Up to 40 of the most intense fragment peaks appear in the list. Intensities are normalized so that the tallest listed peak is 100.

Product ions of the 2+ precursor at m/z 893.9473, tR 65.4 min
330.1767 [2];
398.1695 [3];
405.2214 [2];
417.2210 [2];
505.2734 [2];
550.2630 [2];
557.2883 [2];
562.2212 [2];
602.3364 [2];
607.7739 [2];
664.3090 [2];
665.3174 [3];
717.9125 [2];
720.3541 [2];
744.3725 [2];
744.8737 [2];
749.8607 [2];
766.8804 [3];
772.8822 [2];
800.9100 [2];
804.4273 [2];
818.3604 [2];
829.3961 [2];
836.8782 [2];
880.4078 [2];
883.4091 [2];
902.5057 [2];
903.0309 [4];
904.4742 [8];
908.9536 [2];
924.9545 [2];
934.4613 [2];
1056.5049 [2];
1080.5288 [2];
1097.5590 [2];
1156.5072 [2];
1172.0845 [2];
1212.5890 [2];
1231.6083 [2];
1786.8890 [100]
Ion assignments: {"y8+": 904.47, "y12++": 744.37, "y13++": 800.91, "b5+": 557.29, "b6+": 720.35, "b7+": 883.41, "b10+": 1212.59, "precursor+": 1786.89, "y12++ isotope": 744.87}
Candidate: GEIKEYYSELTDIAR
Est. probability: 90%
PTMs: none
Theoretical neutral mass: 1785.8785 Da
Precursor error: +0.9 ppm
Matched intensity: 65%
Cleavages seen: 6 of 14
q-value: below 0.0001
Observed mass: 1785.880 Da
Order not fixed by the main ion series: G1-E2, K4-E5, S8-L10, T11-R15

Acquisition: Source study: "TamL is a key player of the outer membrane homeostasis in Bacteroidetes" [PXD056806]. Biological source: Flavobacterium johnsoniae. Conditions of this sample: medium: CYE medium. Digestion enzyme: trypsin. Which instrument? timsTOF Pro.